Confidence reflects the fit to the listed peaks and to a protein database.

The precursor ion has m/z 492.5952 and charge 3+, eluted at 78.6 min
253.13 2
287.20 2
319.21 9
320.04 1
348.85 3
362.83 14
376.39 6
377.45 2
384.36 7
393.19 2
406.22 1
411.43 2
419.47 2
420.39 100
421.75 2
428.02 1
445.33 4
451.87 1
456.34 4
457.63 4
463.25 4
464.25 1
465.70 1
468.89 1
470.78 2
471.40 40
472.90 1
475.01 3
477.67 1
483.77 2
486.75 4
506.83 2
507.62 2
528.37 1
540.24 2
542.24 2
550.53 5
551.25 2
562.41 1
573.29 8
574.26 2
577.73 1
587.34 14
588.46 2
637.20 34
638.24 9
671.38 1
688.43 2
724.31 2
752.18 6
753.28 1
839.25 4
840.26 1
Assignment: [TMT6plex]-IIMHDPFAM[Oxidation]R, high / [TMT6plex]-FMETTM[Oxidation]NK[TMT6plex], very low
The evidence is split between these peptides.
PTMs: a TMT 6/10/11-plex tag on the N-terminus and oxidation on M9 | Intensity explained: 62% | Backbone bonds with an ion: 5 of 9 | Neutral mass: 1474.764 Da
Interpreted peaks under the best match:
- b5^2+, 420.39
- y5, 637.20
- b4^2+, 362.83
- b3, 587.34
- y5^2+, 319.21
- y5 isotope, 638.24
- y6, 752.18
- b5, 839.25
- p-18^3+, 486.75
- b2, 456.34
- y7^2+, 445.33
- y3, 393.19
- b3 isotope, 588.46
- b5 isotope, 840.26
- y6 isotope, 753.28

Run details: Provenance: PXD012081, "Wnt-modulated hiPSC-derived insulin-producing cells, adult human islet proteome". The analysed material came from Homo sapiens. Experimental condition: run type: fraction series; material: hiPSC-derived pancreatic endocrine cells and adult pancreatic islets (mixed in TMT pool); extract: basic pH reversed-phase peptide fraction. Protease used: trypsin. Data were collected with CID fragmentation on Orbitrap Fusion. MS2 resolution: low (0.5 m/z tolerance).